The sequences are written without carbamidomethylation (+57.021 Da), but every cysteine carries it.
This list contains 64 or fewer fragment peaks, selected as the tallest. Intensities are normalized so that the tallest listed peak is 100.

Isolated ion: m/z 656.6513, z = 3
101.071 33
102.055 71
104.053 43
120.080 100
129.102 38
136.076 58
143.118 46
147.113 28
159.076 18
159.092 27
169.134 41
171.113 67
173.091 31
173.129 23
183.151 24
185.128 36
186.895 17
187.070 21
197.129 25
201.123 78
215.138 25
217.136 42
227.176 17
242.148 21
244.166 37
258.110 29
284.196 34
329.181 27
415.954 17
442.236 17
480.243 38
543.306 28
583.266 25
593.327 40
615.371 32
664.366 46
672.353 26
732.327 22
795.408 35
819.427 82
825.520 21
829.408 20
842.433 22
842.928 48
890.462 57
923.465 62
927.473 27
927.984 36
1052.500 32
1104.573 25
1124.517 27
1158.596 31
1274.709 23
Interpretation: LMSVDDAIAEGAMALFGEK - fairly high
Modifications: none; Elemental formula: C85H138N20O29S2; Monoisotopic mass: 1966.9380 Da; Precursor mass error: -3.0 ppm; Backbone bonds with an ion: 8 of 18; Order not fixed by the main ion series: L1-A7, I8-A9, G11-A12, F16-E18
Marked peaks: {"imm E": 102.055, "imm M": 104.053, "imm F": 120.080, "y1-H2O": 129.102, "y1": 147.113, "a2": 217.136, "AEG internal": 258.110, "y4": 480.243, "y5": 593.327, "y6": 664.366, "b7": 732.327, "y7": 795.408, "y9": 923.465, "y10": 1052.500}

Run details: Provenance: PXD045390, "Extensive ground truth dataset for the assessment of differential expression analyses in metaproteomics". Proteins were proteolysed with trypsin. MS/MS on Orbitrap Exploris 480, fragmentation by HCD.